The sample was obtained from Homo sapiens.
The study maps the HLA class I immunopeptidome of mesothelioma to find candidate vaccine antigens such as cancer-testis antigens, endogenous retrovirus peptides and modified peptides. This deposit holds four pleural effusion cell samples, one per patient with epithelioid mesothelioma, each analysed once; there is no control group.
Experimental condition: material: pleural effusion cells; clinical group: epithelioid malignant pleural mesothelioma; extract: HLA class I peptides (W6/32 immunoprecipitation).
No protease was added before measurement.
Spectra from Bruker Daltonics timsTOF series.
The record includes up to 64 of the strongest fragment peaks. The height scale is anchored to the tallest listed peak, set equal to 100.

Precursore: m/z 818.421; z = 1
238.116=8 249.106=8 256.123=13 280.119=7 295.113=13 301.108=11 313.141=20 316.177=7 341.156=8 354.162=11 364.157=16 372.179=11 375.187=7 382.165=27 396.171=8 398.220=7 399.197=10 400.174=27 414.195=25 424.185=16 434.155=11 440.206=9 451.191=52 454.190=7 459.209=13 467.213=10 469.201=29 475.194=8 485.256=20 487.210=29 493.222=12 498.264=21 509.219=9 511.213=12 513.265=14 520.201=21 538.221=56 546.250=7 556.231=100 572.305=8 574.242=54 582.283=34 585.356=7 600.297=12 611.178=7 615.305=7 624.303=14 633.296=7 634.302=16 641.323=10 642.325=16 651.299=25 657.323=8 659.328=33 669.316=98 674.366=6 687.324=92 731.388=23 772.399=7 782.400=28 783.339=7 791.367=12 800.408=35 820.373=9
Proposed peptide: SPAGSSSIL
Reliability: 99%
Could also be: none
Mods: none
Formula: C34H59N9O14
Monoisotopic mass: 817.4181 Da
Cleavages seen: 6 of 8
Source protein: Zinc finger and SCAN domain-containing protein 18 (ZSCAN18, Q8TBC5)
Taxon: Homo sapiens
Measured neutral mass: 817.414 Da
Order not fixed by the main ion series: P2-A3, G4-S5
Assignments:
| m/z | ion |
|---|---|
| 731.388 | y_8 |
| 256.123 | b_3 |
| 400.174 | b_5 |
| 487.210 | b_6 |
| 574.242 | b_7 |
| 687.324 | b_8 |
| 382.165 | b_5-H2O |
| 469.201 | b_6-H2O |
| 556.231 | b_7-H2O |
| 669.316 | b_8-H2O |
| 372.179 | a_5 |
| 459.209 | a_6 |
| 546.250 | a_7 |
| 659.328 | a_8 |
| 800.408 | parent-H2O |
| 375.187 | internal SSSI |